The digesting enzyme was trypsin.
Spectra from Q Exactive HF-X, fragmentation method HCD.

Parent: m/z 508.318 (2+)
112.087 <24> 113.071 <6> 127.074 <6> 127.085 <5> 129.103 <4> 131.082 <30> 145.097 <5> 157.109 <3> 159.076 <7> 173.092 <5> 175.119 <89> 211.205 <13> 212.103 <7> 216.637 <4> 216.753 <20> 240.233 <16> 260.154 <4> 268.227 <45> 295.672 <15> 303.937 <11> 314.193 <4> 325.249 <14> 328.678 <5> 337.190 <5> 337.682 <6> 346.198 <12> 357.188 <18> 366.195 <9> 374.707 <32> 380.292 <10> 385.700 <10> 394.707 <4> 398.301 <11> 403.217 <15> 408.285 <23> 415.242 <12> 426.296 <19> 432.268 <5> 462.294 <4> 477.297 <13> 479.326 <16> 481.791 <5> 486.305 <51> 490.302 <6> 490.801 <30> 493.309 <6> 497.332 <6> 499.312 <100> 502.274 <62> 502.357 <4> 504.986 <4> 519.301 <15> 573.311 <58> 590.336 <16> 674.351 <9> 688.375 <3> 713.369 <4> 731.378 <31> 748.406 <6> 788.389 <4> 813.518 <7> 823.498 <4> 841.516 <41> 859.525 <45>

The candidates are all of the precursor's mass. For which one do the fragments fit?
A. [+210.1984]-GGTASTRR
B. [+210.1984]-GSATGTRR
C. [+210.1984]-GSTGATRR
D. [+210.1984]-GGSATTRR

A, namely [+210.1984]-GGTASTRR. b and y ions that find a matching peak: 14 for A, 9 for B, 6 for C and 8 for D.

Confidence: strong
Peaks accounted for:
Imm-R-NH3 112.087
int GT-CO 131.082
int TA-CO 145.097
y1-H2O 157.109
int GT 159.076
int TA 173.092
y1 175.119
a1 240.233
y4^2 260.154
b1 268.227
y5^2 295.672
y2-NH3 314.193
b2 325.249
y6-H2O^2 337.190
y6-NH3^2 337.682
y6^2 346.198
y7-NH3^2 366.195
y7^2 374.707
a3 398.301
b3-H2O 408.285
y3-NH3 415.242
b3 426.296
y3 432.268
b4-H2O 479.326
b4 497.332
precursor-H2O^2 499.312
y4-NH3 502.274
y4 519.301
y5-NH3 573.311
y5 590.336
y7-NH3 731.378
y7 748.406
a7 813.518
b7-H2O 823.498
b7 841.516